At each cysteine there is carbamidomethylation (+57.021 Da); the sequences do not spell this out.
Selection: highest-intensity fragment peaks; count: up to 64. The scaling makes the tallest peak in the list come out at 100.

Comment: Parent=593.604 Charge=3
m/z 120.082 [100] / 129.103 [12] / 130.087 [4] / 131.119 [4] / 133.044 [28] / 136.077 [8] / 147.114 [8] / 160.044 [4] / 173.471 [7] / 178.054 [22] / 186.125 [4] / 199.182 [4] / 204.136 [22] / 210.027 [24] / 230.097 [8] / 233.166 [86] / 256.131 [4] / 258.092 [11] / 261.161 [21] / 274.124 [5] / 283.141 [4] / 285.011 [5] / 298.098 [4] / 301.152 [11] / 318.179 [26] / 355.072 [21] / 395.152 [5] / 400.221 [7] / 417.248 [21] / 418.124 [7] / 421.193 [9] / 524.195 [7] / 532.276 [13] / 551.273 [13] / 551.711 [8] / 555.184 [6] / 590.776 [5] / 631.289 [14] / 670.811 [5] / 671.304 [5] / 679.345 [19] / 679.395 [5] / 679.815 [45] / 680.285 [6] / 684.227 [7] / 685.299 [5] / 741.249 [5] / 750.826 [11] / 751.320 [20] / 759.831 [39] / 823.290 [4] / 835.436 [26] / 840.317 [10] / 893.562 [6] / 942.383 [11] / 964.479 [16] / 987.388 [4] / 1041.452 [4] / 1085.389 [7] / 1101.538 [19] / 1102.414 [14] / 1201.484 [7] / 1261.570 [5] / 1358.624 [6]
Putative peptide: FLCPCHEGVFDVNGK (0.99)
PTMs: only the fixed ones
Elemental formula: C78H115N21O23S2
Backbone bonds with an ion: 12 of 14
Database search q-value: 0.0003
Source protein: Putative rieske (2Fe-2S) subunit of the bc1 complex (isp, Q1Q1H3)
Taxon: Kuenenia stuttgartiensis
Observed mass: 1777.790 Da
Identified fragments: 120.082 [imm(F)], 233.166 [a2], 679.815 [y12^2+], 759.831 [y13^2+], 133.044 [imm(C(cam))], 835.436 [y8], 318.179 [y3], 204.136 [y2], 417.248 [y4], 261.161 [b2], 751.320 [y13-NH3^2+], 1101.538 [y10], 679.345 [y6], 964.479 [y9], 631.289 [y11^2+], 532.276 [y5], 551.273 [y10^2+], 129.103 [y1-H2O], 750.826 [y13-H2O^2+], 258.092 [int CP], 301.152 [y3-NH3], 421.193 [b3], 147.114 [y1], 230.097 [int CP-CO], 524.195 [int PCHE], 418.124 [int CPC], 400.221 [y4-NH3], 555.184 [int CPCH], 680.285 [int PCHEGV], 1358.624 [y12], 274.124 [int LC], 1261.570 [y11], 395.152 [int PCH], 671.304 [y12-NH3^2+], 670.811 [y12-H2O^2+], 186.125 [y2-H2O], 130.087 [y1-NH3], 298.098 [int CH]

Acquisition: Sample from Candidatus Kuenenia stuttgartensis. Experimental condition: run type: fraction series; strain: CSTR1; material: cell extract; extract: size exclusion fraction F3 (0.5 mL); fraction: F3. The digest was prepared with trypsin. The fragmentation method was HCD, and the measurements were made on Orbitrap Fusion.